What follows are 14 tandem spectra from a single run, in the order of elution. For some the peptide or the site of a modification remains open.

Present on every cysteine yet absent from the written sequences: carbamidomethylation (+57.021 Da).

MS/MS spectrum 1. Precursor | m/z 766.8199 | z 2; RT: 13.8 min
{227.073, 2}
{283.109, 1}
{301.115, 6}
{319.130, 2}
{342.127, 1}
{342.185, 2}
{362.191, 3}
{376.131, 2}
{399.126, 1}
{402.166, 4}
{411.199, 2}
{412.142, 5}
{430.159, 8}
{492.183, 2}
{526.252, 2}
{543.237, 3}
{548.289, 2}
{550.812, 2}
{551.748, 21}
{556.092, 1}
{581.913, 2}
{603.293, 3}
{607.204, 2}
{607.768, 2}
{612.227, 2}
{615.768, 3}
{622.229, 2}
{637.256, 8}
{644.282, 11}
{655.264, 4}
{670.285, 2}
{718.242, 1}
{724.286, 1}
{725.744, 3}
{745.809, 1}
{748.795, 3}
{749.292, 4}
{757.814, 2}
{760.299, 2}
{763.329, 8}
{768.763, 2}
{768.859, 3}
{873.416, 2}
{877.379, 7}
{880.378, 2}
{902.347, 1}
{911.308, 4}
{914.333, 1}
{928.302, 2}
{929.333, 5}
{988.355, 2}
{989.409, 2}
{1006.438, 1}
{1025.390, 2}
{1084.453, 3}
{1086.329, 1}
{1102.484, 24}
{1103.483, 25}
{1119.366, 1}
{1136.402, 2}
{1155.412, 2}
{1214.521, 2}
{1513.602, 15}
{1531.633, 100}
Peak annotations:
603.293 y5
763.329 y6
877.379 y7
1102.484 y9
551.748 y9^2
301.115 b3
430.159 b4
655.264 b6
929.333 b8
543.237 y9-NH3^2
1214.521 y10-NH3
283.109 b3-H2O
412.142 b4-H2O
637.256 b6-H2O
1025.390 b10-H2O
757.814 precursor-NH3^2
1531.633 precursor
1103.483 y9+i
Match: ENGQ(deam)PQNCGGQWR with an M+1 precursor
Probability correct: 65%
Runners-up: none close

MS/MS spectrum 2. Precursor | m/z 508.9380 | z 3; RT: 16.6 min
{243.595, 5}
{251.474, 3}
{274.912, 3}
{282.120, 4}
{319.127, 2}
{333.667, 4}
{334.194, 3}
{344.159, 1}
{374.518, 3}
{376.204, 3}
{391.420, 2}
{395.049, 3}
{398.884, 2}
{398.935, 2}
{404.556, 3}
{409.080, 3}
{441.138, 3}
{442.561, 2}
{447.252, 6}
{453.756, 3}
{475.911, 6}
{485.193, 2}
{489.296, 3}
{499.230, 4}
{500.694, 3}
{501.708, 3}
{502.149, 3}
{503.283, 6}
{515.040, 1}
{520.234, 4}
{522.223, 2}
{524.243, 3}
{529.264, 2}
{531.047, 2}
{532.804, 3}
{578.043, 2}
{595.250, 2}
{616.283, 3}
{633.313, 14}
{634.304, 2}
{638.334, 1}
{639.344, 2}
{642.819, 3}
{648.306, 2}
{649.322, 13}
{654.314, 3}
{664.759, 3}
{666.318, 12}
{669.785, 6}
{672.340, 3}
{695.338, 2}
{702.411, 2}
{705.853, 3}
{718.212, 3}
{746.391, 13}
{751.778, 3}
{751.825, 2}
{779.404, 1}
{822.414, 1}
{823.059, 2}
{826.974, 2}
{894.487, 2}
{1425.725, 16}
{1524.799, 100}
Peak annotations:
520.234 y4
633.313 y5
746.391 y6
649.322 y11^2
1425.725 y12
475.911 y12^3
529.264 b5
666.318 b6
333.667 b6^2
779.404 b7
503.283 b9^2
616.283 y5-NH3
648.306 b6-H2O
1524.799 precursor
Match: VKEGDHIIIGQCR
Probability correct: 50%
Runners-up: VKEGDHLIIGQCR (prob. 50%)

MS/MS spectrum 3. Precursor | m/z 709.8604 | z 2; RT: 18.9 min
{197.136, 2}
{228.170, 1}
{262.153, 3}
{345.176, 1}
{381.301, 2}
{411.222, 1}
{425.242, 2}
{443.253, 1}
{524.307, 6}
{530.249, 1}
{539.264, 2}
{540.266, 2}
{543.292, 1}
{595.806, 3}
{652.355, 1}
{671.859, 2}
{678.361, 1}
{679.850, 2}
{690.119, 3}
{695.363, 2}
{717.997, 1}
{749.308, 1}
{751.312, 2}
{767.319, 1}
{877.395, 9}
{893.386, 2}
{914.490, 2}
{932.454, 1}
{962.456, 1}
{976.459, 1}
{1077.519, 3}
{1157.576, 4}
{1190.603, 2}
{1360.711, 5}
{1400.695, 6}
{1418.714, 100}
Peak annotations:
262.153 y2
749.308 y6
877.395 y7
976.459 y8
1077.519 y9
539.264 y9^2
1190.603 y10
595.806 y10^2
652.355 y11^2
443.253 b4
914.490 b8
1157.576 b10
530.249 y9-H2O^2
425.242 b4-H2O
524.307 b5-H2O
1418.714 precursor
Match: DIITVKDEQN(deam)SR
Probability correct: 75%
Runners-up: DIITVKDEQ(deam)NSR (prob. 20%)
Source protein: Small ribosomal subunit protein uS4c (rps4, P56799) | Protein positions: 134-145 | Organism: Arabidopsis thaliana

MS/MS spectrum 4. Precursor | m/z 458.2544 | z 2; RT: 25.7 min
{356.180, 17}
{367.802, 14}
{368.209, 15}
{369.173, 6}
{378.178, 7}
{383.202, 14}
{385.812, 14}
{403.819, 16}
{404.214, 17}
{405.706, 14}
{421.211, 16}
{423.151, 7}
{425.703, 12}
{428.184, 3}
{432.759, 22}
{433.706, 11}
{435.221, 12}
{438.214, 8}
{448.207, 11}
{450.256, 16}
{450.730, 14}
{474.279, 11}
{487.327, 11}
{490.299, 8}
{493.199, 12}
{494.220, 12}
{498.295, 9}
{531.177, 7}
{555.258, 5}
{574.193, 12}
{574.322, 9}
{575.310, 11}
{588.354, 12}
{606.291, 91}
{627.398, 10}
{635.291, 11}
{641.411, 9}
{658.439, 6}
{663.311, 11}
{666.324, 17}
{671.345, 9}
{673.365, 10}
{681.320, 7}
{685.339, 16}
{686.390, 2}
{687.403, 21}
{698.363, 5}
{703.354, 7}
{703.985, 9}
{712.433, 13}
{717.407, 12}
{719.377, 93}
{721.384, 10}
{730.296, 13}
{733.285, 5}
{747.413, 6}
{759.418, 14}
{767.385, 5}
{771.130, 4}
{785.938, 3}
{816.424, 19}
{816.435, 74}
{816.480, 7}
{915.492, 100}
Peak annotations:
378.178 y3
493.199 y4
606.291 y5
719.377 y6
816.424 y7
698.363 b6
681.320 b6-NH3
915.492 precursor
Match: VPLIN(deam)CAK
Probability correct: 98%
Runners-up: none close
Calculated monoisotopic mass: 914.4895 Da | Backbone bonds with an ion: 6 of 7 | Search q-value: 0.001 | Order not shown by the fragments: A7-K8

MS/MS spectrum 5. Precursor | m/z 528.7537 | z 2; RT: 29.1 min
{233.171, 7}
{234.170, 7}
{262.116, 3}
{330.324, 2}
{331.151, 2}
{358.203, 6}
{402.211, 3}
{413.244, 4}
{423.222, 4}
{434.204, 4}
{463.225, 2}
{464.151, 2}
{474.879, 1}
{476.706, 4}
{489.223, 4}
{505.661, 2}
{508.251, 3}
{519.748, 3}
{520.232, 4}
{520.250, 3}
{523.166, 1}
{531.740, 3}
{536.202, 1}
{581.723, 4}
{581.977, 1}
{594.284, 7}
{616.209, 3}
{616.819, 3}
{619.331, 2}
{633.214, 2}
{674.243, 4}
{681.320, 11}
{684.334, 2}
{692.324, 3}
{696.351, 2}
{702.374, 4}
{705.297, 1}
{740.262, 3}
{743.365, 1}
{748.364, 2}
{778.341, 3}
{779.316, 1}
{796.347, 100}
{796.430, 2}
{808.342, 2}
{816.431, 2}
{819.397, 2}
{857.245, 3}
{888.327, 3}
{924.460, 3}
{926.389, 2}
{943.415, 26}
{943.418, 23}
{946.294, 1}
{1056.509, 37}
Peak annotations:
423.222 y3
594.284 y5
681.320 y6
796.347 y7
943.415 y8
463.225 b4
520.232 b5
778.341 y7-H2O
779.316 y7-NH3
926.389 y8-NH3
519.748 precursor-H2O^2
262.116 int(NF)
520.250 precursor-H2O^2+i
Match: LFN(deam)SGNFEK
Probability correct: 99%
Runners-up: none close
Calculated monoisotopic mass: 1055.4924 Da | Backbone bonds with an ion: 6 of 8 | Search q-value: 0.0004 | Order not shown by the fragments: F7-K9

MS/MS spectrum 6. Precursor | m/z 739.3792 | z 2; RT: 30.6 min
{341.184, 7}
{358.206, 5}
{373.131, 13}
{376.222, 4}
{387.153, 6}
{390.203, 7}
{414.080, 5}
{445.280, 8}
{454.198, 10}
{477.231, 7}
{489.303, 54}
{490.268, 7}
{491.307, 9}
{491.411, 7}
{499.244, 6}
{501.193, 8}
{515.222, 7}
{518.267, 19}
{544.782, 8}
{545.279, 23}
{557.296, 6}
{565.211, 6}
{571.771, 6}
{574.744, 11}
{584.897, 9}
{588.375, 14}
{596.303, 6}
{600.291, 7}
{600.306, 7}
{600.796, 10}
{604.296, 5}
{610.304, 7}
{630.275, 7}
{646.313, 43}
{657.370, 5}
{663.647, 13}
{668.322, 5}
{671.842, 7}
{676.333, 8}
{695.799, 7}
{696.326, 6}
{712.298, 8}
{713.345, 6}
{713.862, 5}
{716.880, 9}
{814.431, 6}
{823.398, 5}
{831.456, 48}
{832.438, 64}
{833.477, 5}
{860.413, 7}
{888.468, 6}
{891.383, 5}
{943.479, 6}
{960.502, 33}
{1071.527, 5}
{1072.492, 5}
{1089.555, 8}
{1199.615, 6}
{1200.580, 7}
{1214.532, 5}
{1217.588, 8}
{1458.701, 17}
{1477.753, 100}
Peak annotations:
376.222 y3
489.303 y4
588.375 y5
831.456 y7
960.502 y8
544.782 y9^2
1217.588 y10
390.203 b3
518.267 b4
358.206 y3-H2O
814.431 y7-NH3
943.479 y8-NH3
1071.527 y9-NH3
1200.580 y10-NH3
600.306 y10-H2O^2
600.796 y10-NH3^2
630.275 b5-NH3
490.268 a4
1477.753 precursor
387.153 int(EQQ(deam))
501.193 int(EQQ(deam)N)
Match: FLEQQ(deam)NQ(deam)VLQTK
Probability correct: 55%
Runners-up: FLEQQN(deam)Q(deam)VLQTK (prob. 25%); FLEQQ(deam)N(deam)QVLQTK (prob. 15%)

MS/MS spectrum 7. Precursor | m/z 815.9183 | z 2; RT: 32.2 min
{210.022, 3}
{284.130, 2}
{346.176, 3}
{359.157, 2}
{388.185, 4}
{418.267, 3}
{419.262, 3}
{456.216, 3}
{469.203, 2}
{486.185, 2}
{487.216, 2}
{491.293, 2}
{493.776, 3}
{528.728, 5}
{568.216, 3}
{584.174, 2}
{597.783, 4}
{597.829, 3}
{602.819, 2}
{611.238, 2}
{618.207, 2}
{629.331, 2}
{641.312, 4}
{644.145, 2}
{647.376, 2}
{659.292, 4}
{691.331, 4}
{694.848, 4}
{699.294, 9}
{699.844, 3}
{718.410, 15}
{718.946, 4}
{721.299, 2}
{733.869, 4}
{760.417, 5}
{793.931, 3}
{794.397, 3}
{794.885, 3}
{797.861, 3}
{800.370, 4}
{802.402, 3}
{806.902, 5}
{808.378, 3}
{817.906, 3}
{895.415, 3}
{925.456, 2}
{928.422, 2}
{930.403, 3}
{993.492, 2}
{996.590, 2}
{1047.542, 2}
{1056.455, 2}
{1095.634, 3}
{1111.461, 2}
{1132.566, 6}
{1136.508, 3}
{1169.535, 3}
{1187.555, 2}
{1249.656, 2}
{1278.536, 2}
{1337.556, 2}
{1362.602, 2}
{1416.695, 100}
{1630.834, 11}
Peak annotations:
418.267 y4
647.376 y7
718.410 y8
1416.695 y15
699.844 y15-H2O^2
895.415 b9-H2O
806.902 precursor-H2O^2
1630.834 precursor
Match: TLPADSNN(deam)VASAAGITK
Probability correct: 15%
Runners-up: TLPADSN(deam)NVASAAGITK (prob. 15%)

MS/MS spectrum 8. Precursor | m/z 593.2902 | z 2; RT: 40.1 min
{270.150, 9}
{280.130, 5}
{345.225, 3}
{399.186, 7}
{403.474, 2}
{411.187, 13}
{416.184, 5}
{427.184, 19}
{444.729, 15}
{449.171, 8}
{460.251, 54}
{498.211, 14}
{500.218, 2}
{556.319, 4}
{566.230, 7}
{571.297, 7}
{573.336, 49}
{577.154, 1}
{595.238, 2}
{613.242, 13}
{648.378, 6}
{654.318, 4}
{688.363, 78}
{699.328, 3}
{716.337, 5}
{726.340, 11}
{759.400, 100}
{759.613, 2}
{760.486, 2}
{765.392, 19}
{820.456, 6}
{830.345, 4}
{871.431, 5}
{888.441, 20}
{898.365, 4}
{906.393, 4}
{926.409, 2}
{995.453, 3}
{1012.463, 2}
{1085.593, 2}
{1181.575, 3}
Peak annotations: none
Match: no peptide assigned

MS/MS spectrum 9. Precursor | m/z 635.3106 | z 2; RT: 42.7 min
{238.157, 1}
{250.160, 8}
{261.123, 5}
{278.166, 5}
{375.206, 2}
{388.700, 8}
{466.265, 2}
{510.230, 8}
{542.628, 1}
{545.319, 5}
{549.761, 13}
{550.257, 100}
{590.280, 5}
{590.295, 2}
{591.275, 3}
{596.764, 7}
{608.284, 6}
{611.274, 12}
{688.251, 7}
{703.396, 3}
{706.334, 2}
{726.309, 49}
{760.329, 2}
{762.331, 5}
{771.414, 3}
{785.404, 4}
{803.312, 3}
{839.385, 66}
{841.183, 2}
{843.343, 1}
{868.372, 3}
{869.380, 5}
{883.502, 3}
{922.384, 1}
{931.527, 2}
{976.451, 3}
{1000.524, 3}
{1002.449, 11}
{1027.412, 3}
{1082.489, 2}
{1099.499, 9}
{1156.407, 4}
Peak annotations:
510.230 y4
611.274 y5
726.309 y6
839.385 y7
1002.449 y8
1099.499 y9
550.257 y9^2
1082.489 y9-NH3
261.123 int(PY)
590.280 int(PYLN(deam)T)
Match: GIPYLN(deam)TYDGR
Probability correct: 99%
Runners-up: none close
Calculated monoisotopic mass: 1268.6037 Da | Backbone bonds with an ion: 6 of 10 | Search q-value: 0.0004 | Order not shown by the fragments: G1-I2, Y8-R11

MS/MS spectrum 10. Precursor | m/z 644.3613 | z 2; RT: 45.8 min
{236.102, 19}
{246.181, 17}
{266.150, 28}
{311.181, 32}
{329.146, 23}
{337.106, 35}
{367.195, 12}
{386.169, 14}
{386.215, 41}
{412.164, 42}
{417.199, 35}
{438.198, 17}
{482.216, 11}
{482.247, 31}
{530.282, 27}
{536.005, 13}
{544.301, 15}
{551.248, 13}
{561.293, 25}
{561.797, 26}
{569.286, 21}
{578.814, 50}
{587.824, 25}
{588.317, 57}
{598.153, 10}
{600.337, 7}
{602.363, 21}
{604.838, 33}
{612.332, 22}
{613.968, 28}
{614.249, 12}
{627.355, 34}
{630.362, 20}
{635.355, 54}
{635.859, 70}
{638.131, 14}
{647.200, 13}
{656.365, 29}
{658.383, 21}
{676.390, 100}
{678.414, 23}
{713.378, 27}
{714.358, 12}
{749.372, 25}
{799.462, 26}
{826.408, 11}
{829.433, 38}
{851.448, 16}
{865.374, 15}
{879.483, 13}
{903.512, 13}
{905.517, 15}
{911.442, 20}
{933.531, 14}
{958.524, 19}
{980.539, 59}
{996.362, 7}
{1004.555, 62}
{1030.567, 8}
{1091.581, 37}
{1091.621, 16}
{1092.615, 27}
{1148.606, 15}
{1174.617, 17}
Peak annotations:
246.181 y2
676.390 y6
903.512 y8
1004.555 y9
1091.581 y10
1148.606 y11
612.332 b6
713.378 b7
658.383 y6-H2O
266.150 b3-H2O
367.195 b4-H2O
482.216 b5-NH3
911.442 b9-H2O
635.355 precursor-H2O^2
635.859 precursor-H2O^2+i
Match: (+26)-IGSTNITESIVK
Probability correct: 70%
Runners-up: none close

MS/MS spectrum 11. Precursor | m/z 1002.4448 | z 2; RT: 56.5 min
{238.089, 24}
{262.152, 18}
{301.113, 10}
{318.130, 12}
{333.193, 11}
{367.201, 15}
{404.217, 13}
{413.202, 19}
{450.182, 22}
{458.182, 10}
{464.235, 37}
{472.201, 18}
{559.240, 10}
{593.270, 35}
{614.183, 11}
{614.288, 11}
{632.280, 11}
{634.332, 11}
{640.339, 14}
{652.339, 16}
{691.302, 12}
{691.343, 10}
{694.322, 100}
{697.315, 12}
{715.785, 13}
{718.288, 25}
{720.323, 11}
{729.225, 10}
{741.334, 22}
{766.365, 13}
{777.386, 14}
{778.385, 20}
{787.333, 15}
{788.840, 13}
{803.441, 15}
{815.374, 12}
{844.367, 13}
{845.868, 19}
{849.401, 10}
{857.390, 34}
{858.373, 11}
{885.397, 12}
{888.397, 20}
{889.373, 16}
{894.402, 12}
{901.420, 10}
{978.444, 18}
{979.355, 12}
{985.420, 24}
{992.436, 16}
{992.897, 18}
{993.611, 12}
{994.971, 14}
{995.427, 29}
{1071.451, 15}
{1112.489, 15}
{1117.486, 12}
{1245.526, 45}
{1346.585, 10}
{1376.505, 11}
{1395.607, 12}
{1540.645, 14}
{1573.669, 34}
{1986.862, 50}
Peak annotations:
262.152 y2
333.193 y3
464.235 y4
593.270 y5
694.322 y6
857.390 y7
1245.526 y10
1573.669 y14
787.333 y14^2
894.402 y16^2
318.130 b3
888.397 b9
1540.645 b14
885.397 y16-H2O^2
413.202 b4-H2O
741.334 b8-H2O
Match: DTTLN(deam)GGVEQMYTEMASR
Probability correct: 95%
Runners-up: none close
Calculated monoisotopic mass: 2002.8612 Da | Backbone bonds with an ion: 11 of 17 | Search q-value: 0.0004 | Order not shown by the fragments: D1-T2, N5-V8, Q10-M11, S17-R18

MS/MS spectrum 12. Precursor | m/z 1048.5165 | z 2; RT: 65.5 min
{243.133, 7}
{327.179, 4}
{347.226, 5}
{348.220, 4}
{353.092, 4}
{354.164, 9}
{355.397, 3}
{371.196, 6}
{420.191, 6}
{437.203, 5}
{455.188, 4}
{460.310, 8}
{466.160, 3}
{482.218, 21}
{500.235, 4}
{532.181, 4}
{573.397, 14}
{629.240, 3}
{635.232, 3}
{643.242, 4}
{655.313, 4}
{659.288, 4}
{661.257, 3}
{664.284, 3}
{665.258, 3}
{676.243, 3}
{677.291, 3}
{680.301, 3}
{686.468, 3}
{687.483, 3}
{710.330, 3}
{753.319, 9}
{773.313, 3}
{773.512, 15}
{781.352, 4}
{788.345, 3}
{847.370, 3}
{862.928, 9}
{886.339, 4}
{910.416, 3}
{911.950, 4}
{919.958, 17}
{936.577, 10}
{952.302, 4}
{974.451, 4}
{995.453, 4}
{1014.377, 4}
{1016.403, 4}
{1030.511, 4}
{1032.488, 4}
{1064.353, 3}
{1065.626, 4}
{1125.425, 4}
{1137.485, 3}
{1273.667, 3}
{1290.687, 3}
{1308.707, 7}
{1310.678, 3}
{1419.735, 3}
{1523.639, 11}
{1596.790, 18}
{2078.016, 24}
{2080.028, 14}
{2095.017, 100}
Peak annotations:
347.226 y3
460.310 y4
573.397 y5
686.468 y6
773.512 y7
936.577 y8
1065.626 y9
1308.707 y11
1596.790 y13
919.958 y15^2
371.196 b3
500.235 b4
1523.639 b12
1290.687 y11-H2O
1419.735 y12-NH3
354.164 b3-NH3
482.218 b4-H2O
643.242 b5-NH3
886.339 b7-NH3
1014.377 b8-NH3
532.181 int(CQN(deam)Q)
Match: QEIECQN(deam)QEYSLLLSIK
Probability correct: 75%
Runners-up: QEIECQNQ(deam)EYSLLLSIK (prob. 20%)
Source protein: Keratin, type I cytoskeletal 9 (KRT9, P35527) | Protein positions: 428-444 | Organism: Homo sapiens

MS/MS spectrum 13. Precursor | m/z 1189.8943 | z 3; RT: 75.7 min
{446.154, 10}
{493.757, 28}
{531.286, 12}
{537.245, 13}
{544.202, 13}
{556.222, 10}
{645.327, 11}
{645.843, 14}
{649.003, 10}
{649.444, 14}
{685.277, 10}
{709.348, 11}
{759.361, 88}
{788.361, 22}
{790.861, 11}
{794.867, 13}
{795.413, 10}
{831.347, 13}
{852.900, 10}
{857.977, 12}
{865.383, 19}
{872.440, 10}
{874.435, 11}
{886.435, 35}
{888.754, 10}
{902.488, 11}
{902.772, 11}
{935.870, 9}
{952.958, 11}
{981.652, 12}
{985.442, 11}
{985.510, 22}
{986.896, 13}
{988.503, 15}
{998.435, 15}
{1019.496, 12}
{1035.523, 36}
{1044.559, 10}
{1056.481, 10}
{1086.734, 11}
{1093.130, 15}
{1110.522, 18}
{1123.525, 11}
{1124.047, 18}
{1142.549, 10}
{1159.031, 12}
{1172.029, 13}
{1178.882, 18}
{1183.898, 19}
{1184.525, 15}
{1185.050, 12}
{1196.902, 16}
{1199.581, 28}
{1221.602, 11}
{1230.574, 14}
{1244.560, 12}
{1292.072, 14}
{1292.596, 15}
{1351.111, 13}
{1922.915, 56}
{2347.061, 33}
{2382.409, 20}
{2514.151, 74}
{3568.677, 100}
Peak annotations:
531.286 y4
645.327 y5
759.361 y6
1035.523 y8
1221.602 y9
1922.915 y15
1019.496 y16^2
1184.525 y19^2
1123.525 y28^3
886.435 b8
985.510 b9
1199.581 b11
952.958 y15-H2O^2
2514.151 b22-H2O
1183.898 precursor-NH3^3
Match: TPEVTCVVVDVSQDDPEVQFTWYINNEQVR with an M+1 precursor
Probability correct: 70%
Runners-up: TPEVTCVVVDVSQ(deam)DDPEVQFTWYINNEQVR (prob. 20%)

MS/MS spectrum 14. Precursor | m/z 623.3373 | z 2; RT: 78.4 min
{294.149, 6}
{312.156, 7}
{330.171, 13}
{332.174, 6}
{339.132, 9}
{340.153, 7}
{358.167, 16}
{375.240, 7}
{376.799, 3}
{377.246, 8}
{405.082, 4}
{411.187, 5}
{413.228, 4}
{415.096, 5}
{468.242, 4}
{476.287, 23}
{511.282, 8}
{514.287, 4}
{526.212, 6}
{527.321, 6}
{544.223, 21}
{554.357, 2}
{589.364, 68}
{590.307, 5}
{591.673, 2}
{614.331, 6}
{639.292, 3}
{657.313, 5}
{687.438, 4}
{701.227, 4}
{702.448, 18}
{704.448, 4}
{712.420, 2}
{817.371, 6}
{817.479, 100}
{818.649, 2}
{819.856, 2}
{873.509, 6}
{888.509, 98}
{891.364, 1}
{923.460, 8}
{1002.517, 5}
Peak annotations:
375.240 y3
476.287 y4
589.364 y5
702.448 y6
817.479 y7
888.509 y8
358.167 b3
544.223 b5
657.313 b6
340.153 b3-H2O
411.187 b4-H2O
526.212 b5-H2O
639.292 b6-H2O
330.171 a3
614.331 precursor-H2O^2
Match: (fo)-DTIADIITSIR
Probability correct: 60%
Runners-up: DT(fo)IADIITSIR (prob. 5%)

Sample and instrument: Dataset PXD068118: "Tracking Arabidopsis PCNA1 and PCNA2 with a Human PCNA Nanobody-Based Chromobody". The sample derives from Arabidopsis thaliana. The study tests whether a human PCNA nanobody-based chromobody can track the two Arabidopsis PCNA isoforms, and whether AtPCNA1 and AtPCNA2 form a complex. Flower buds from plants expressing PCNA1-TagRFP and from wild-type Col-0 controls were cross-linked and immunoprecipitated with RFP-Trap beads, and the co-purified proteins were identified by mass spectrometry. Buds cross-linked with formaldehyde, nuclear extract sonicated, RFP-Trap magnetic agarose immunoprecipitation, Laemmli elution, methanol precipitation, DTT/iodoacetamide, trypsin digestion; nanoElute 2 with Aurora 25 cm C18 column, 70-min gradient, timsTOF Pro 2 DDA. Sample details: material: flower buds; treatment: pull-down with RFP-Trap; extract: formaldehyde cross-linked RFP-Trap immunoprecipitate. The proteins had been digested by trypsin. The experiment used timsTOF Pro 2 as its mass spectrometer.